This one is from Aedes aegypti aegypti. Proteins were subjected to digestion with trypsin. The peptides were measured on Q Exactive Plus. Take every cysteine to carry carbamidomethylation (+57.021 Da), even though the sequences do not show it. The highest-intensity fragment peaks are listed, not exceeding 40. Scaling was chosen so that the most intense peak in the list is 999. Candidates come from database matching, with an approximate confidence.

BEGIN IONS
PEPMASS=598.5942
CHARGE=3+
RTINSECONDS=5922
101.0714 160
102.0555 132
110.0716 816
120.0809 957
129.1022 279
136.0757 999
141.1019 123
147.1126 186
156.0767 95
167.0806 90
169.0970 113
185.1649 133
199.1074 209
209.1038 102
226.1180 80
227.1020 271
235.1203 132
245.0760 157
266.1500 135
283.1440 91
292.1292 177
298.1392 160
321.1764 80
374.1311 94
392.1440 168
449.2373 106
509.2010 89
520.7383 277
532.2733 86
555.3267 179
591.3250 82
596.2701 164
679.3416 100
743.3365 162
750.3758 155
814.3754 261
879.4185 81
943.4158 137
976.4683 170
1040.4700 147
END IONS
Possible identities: {"EDFYQAPEAFM[Oxidation]QSSK": "confident, 99%"}
PTMs: oxidation on M11; Molecular formula: C79H112N18O28S; Monoisotopic mass: 1792.7614 Da; Precursor mass error: -0.4 ppm; Share of listed intensity explained: 75%; Backbone bonds with an ion: 10 of 14; Order taken from the database: E1-D2, Y4-A6
Assignments:
101.0714 Q immonium
102.0555 a1
120.0809 F immonium
129.1022 y1-H2O
136.0757 Y immonium
141.1019 AP-CO internal
147.1126 y1
169.0970 AP internal
199.1074 PE-CO internal
227.1020 PE internal
245.0760 b2
292.1292 YQ internal
298.1392 APE internal
321.1764 y3
374.1311 b3-H2O
392.1440 b3
449.2373 y4
520.7383 y9++
532.2733 y5-CH4SO
596.2701 y5
679.3416 y6-CH4SO
743.3365 y6
750.3758 y7-CH4SO
814.3754 y7
879.4185 y8-CH4SO
943.4158 y8
976.4683 y9-CH4SO
1040.4700 y9